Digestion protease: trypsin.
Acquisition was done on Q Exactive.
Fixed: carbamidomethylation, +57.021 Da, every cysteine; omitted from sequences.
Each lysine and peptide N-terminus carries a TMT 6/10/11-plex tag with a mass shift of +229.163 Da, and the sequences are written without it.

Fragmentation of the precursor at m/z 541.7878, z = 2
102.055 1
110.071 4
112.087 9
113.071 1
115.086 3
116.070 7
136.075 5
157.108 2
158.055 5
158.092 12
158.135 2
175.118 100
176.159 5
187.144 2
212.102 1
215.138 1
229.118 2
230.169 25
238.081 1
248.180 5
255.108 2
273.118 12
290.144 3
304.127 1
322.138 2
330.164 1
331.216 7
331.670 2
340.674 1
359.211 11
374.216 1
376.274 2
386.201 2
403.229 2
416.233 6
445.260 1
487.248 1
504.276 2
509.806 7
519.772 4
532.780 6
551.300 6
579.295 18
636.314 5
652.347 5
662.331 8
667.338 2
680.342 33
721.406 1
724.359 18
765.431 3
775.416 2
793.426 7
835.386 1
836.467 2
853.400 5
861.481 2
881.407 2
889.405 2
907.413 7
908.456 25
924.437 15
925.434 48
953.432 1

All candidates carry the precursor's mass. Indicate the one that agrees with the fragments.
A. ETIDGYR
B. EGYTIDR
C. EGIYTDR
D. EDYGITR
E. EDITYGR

Select B (EGYTIDR). Matched b and y ions stand at 4 for A, 12 for B, 8 for C, 4 for D and 4 for E.

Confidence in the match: secure
Fragment annotation:
175.118 y1
680.342 b4
908.456 b6
230.169 whole tag
724.359 y6
579.295 b3
273.118 y2-NH3
158.092 y1-NH3
359.211 b1
112.087 immonium R-NH3
662.331 b4-H2O
331.216 a1
793.426 b5
416.233 b2
551.300 a3
532.780 p-H2O^2+
136.075 immonium Y
652.347 a4
765.431 a5
290.144 y2
322.138 internal GYT
157.108 y1-H2O
386.201 y3-NH3
229.118 internal ID
187.144 internal TI-CO
403.229 y3
504.276 y4
775.416 b5-H2O
667.338 y5
330.164 internal TID
304.127 internal GYT-H2O
487.248 y4-NH3
102.055 immonium E
215.138 internal TI